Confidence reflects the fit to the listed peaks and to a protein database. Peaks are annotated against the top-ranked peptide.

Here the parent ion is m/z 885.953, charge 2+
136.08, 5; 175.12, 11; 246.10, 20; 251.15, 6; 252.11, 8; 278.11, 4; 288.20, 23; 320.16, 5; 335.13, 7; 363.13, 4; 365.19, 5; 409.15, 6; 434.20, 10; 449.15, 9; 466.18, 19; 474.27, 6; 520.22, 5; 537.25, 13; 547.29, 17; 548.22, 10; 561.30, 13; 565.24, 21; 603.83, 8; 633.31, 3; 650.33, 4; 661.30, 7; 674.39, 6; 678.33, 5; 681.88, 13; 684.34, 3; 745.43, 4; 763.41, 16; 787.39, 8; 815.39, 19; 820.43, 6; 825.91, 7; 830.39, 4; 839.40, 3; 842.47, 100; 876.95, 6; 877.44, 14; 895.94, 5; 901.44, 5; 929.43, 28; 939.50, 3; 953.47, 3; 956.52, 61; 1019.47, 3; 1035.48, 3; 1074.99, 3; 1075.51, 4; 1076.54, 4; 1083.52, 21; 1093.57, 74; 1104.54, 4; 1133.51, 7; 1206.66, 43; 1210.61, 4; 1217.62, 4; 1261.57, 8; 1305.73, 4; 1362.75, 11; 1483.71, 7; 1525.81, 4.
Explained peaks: 288.20 y2 +IR; 474.27 y4 +GE; 561.30 y5 +S; 674.39 y6 +L; 745.43 y7 +A; 842.47 y8 +P; 956.52 y9 +N; 1093.57 y10 +H; 547.29 y10++; 1206.66 y11 +I; 603.83 y11++; 1305.73 y12 +V; 1362.75 y13 +G; 681.88 y13++; 1525.81 y14 +Y; 763.41 y14++; 820.43 y15++ +N; 409.15 b3 +MNY; 466.18 b4 +G; 565.24 b5 +V; 678.33 b6 +I; 815.39 b7 +H; 929.43 b8 +N; 1210.61 b11 +PAL; 1483.71 b14 +SGE; 1076.54 y10-NH3; 449.15 b4-NH3; 548.22 b5-NH3; 661.30 b6-NH3; 537.25 a5; 650.33 a6; 787.39 a7; 901.44 a8; 876.95 parent-H2O++; 877.44 parent-NH3++; 251.15 int. IH; 252.11 int. HN; 278.11 int. NY; 320.16 int. YGV; 335.13 int. NYG; 365.19 int. IHN; 434.20 int. NYGV
Proposed peptide: MNYGVIHNPALSGEIR [0.99]
Mods: none
Formula: C77H123N23O23S
Calculated mass: 1769.8883 Da
Share of listed intensity explained: 83%
Bonds covered: 13 of 15
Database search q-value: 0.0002
Order not fixed by the main ion series: G13-E14, I15-R16

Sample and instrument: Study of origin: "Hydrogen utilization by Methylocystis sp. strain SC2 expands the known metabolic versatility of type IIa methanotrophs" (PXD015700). Species of origin: Methylocystis hydrogenophila. The sample: strain: SC2; material: cells. The digestion used trypsin. Instrument = Q Exactive.